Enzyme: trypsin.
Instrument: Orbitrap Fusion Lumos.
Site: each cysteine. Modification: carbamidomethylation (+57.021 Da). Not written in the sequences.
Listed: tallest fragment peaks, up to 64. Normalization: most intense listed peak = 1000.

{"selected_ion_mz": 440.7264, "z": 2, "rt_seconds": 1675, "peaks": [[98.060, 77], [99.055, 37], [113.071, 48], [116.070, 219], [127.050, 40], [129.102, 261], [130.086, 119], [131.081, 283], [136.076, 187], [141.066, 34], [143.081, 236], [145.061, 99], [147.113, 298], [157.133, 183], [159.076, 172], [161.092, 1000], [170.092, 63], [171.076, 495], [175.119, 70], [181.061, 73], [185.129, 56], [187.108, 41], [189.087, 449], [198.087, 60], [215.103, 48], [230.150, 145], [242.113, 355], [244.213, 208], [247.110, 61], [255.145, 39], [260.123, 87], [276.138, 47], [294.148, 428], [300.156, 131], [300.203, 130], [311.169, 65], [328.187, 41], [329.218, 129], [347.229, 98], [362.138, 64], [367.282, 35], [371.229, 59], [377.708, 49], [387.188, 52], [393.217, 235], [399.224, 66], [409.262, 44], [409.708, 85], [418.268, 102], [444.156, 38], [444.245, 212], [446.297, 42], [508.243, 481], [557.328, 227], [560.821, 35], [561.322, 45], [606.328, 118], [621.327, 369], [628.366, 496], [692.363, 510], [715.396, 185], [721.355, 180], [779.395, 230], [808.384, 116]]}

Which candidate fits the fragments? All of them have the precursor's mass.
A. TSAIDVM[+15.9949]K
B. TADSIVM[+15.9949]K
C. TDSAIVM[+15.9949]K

(A)

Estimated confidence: 99%
Identified fragments:
mz,ion
161.092,a2
692.363,y6
628.366,y6-CH4SO
171.076,b2-H2O
508.243,y4
189.087,b2
294.148,y2
621.327,y5
242.113,b3-H2O
147.113,y1
129.102,y1-H2O
393.217,y3
779.395,y7
557.328,y5-CH4SO
444.245,y4-CH4SO
715.396,y7-CH4SO
157.133,int. AI-CO
230.150,y2-CH4SO
300.156,int. AID
329.218,y3-CH4SO
130.086,y1-NH3
260.123,b3
399.224,int. AIDV
311.169,y5 2+
362.138,int. DVM[+15.9949]
247.110,int. VM[+15.9949]
185.129,int. AI
387.188,int. SAID
215.103,int. DV
276.138,y2-H2O
187.108,int. DV-CO
328.187,int. IDV
Probable second peptide in the scan: ASDCVSIK [z=2] - b2 159.076, y3 347.229, y4 446.297, y5 606.328, y6 721.355, y7 808.384